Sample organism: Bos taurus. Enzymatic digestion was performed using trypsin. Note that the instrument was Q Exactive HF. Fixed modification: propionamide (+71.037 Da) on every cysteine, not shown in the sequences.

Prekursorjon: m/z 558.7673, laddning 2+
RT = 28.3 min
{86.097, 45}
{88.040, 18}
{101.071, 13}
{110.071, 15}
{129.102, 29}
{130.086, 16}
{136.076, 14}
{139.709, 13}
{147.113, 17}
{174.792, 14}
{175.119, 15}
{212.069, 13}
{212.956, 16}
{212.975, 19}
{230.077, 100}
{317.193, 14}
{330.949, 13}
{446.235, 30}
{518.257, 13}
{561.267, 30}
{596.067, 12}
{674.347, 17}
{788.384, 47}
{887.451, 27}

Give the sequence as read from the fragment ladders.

The precursor at m/z 558.7673 with charge 2+ has a neutral mass of 1115.520 Da.

y fragments, read from the C-terminus, starting with one water and one proton (19.018):
y1 175.119: +156.101 = R
y3 317.193: +142.074 = maybe A + A
y4 446.235: +129.042 = E
y5 561.267: +115.032 = D
y6 674.347: +113.080 = L/I
y7 788.384: +114.037 = N
y8 887.451: +99.067 = V
Taking the last y ion from MH+ leaves 229.08 = possibly D + N

The steps fix {229.08}VNLDE{142.074}R, where a mass stands for residues that they leave open. I and L are not distinguished.

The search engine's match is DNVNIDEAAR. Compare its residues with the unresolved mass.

Gap 229.08 -> DN (229.070)
Gap 142.074 -> AA (142.074)
Whole peptide: calculated 1115.521 Da, measured 1115.520.

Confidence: 0.99
Interpreted peaks: 86.097 (Imm-L/I); 88.040 (a(1)); 175.119 (y(1)); 212.069 (b(2)-H2O); 230.077 (b(2)); 317.193 (y(3)); 446.235 (y(4)); 561.267 (y(5)); 674.347 (y(6)); 788.384 (y(7)); 887.451 (y(8))